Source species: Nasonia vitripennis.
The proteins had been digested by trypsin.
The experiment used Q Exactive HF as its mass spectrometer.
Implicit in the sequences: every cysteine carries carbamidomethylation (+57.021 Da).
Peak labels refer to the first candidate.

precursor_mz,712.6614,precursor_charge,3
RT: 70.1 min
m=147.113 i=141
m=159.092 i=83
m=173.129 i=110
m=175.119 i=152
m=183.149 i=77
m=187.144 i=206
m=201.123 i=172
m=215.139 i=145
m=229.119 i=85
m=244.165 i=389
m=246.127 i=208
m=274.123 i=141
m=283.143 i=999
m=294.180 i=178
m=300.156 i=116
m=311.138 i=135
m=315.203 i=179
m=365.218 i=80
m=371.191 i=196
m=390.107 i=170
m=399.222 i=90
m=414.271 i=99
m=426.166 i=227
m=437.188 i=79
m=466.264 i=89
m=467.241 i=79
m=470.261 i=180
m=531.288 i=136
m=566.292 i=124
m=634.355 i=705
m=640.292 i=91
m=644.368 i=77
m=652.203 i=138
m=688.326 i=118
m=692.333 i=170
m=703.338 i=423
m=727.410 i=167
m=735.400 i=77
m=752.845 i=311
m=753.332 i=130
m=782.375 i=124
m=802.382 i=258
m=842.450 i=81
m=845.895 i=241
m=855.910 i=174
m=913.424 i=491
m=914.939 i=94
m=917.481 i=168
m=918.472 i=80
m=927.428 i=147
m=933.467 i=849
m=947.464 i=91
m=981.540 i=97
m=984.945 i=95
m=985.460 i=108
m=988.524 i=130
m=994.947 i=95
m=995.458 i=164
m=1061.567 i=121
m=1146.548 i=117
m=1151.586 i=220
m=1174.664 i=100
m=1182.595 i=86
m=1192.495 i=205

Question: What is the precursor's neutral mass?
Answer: Evaluating 3 × (m/z − 1.00728) gives 2134.962 Da.

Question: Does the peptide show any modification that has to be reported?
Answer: No, there is none to report.

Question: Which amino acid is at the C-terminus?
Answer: That is lysine (K).

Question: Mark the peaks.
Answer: y1 = 147.113, int. DL-CO = 201.123, int. DL = 229.119, a2 = 283.143, y2 = 294.180, b2 = 311.138, y3 = 365.218, int. CND = 390.107, b3 = 426.166, y4 = 466.264, y9++ = 467.241, y10++ = 531.288, y6 = 634.355, y14++ = 782.375, y15++ = 855.910, y16++ = 913.424, y9 = 933.467, y17++ = 994.947, y10 = 1061.567

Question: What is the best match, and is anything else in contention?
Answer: FYDFCNDLKPSDPATAFK (secure, 99%)

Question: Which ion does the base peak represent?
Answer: m/z 283.143: a2, the first 2 residues (FY), charge 1+, minus CO.

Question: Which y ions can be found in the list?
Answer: y1, y2, y3, y4, y6, y9, y10, y14, y15, y16 and y17.